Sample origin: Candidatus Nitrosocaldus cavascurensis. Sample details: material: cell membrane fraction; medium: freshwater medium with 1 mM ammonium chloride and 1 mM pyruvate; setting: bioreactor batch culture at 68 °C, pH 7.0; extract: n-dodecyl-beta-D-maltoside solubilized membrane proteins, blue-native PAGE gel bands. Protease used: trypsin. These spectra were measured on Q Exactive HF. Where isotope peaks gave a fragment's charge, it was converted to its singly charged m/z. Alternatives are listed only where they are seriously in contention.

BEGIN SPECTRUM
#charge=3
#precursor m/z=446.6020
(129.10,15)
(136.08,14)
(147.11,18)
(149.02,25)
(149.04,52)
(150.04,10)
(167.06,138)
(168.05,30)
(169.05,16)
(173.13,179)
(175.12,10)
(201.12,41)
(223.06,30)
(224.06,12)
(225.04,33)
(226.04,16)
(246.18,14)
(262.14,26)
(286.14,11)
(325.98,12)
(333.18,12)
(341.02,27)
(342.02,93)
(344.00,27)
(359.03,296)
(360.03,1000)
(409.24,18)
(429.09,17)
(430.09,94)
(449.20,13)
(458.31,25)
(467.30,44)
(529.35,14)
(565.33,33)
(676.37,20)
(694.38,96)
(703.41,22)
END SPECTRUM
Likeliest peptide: KGAPLPASSAGLLR
Probability correct: 0.90
Alternatives: -
Mods: none | Calculated monoisotopic mass: 1336.7827 Da | Mass error: +1.1 ppm | Share of listed intensity explained: 5% | Bond coverage: 5 of 13 | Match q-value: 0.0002 | Protein match: Preprotein translocase subunit SecG (secG, A0A2K5AQR3) | Species: Candidatus Nitrosocaldus | Precursor neutral mass: 1336.784 Da | Order not fixed by the main ion series: K1-L5, P6-A7, G11-L13
Fragment ions:
ion	m/z
y1	175.12
y4	458.31
b5	467.30
y5	529.35
y7	703.41